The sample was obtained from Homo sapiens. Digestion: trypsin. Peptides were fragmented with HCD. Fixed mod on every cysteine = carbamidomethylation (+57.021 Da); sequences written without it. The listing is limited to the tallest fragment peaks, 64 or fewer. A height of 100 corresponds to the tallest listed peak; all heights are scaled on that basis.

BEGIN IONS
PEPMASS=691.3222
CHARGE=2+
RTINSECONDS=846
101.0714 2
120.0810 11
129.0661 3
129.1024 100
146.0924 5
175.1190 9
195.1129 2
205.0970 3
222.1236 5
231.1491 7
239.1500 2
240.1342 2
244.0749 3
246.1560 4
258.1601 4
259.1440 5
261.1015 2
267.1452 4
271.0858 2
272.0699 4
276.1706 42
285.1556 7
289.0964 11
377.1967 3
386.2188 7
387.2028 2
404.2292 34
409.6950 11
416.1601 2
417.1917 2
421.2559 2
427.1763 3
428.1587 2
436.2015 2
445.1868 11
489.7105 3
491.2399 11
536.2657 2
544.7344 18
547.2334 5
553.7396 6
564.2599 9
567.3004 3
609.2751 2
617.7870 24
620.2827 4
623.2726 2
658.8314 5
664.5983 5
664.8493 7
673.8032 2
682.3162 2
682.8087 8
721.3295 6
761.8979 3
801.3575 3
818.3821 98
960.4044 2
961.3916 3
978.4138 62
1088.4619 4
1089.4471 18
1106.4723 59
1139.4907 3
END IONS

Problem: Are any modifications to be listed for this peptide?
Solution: No modification to report.

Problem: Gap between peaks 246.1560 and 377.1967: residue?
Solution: Gap 131.0407: methionine (M), residue mass 131.0405.

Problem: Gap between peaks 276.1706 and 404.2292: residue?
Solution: A difference of 128.0586 is observed; it matches glutamine (Q), residue mass 128.0586.

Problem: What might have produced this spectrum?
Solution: FKQCPTENMAR
Confidence: high, 99%
Close rivals: none found

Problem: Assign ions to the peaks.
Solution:
- immonium Q, 101.0714
- immonium F, 120.0810
- y1+, 175.1190
- y2+, 246.1560
- b2-H2O+, 258.1601
- b2-NH3+, 259.1440
- internal QC-CO, 261.1015
- b2+, 276.1706
- internal QC, 289.0964
- y3+, 377.1967
- b3-H2O+, 386.2188
- b3-NH3+, 387.2028
- b3+, 404.2292
- y7++, 409.6950
- internal KQC, 417.1917
- y8++, 489.7105
- y4+, 491.2399
- a4+, 536.2657
- y9-H2O++, 544.7344
- b4-NH3+, 547.2334
- y9++, 553.7396
- b4+, 564.2599
- y10-NH3++, 609.2751
- y10++, 617.7870
- y5+, 620.2827
- prec-H2O++, 682.3162
- prec-NH3++, 682.8087
- y6+, 721.3295
- y7-NH3+, 801.3575
- y7+, 818.3821
- y8-H2O+, 960.4044
- y8-NH3+, 961.3916
- y8+, 978.4138
- y9-H2O+, 1088.4619
- y9-NH3+, 1089.4471
- y9+, 1106.4723

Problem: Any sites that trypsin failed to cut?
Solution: Count: 1. Location: after K2.

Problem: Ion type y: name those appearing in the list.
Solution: y1, y2, y3, y4, y5, y6, y7, y8, y9 and y10.

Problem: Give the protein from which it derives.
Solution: U4/U6 small nuclear ribonucleoprotein Prp3 (PRPF3, O43395), residues 648 to 658.